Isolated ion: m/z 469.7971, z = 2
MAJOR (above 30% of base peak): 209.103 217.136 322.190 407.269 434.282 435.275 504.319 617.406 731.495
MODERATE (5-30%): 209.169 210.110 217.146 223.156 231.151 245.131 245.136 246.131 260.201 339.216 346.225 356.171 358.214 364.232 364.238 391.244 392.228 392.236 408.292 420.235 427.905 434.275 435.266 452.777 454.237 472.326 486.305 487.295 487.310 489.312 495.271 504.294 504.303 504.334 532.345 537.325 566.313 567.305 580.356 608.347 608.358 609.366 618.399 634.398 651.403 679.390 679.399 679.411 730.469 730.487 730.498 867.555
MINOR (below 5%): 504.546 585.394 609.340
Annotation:
260.201  y(2) +LK
407.269  y(3) +F
504.319  y(4) +P
617.406  y(5) +I
730.487  y(6) +I
867.555  y(7) +H
434.275  y(7)++
209.103  b(2) +AH
322.190  b(3) +I
435.275  b(4) +I
679.390  b(6) +PF
487.295  y(4)-NH3
651.403  a(6)
217.136  PF-CO internal
245.131  PF internal
358.214  IPF internal
364.238  HII internal
Rank 1: AHIIPFLK
ID confidence: 99%
Modifications: none
Molecular formula: C47H75N11O9
Calculated mass: 937.5749 Da
Precursor mass error: +5.0 ppm
Intensity explained: 50%
Protein match: Palmitoyl-protein thioesterase 1 (Ppt1, O88531)
Position in protein: 299-306
Species: Mus musculus
Neutral mass: 937.580 Da

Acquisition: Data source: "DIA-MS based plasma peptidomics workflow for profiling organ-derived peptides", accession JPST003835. The sample material stems from Mus musculus. Conditions of this sample: material: liver; extract: endogenous peptide extract. The peptides were not produced by a protease digestion step. Analysis was carried out on timsTOF HT.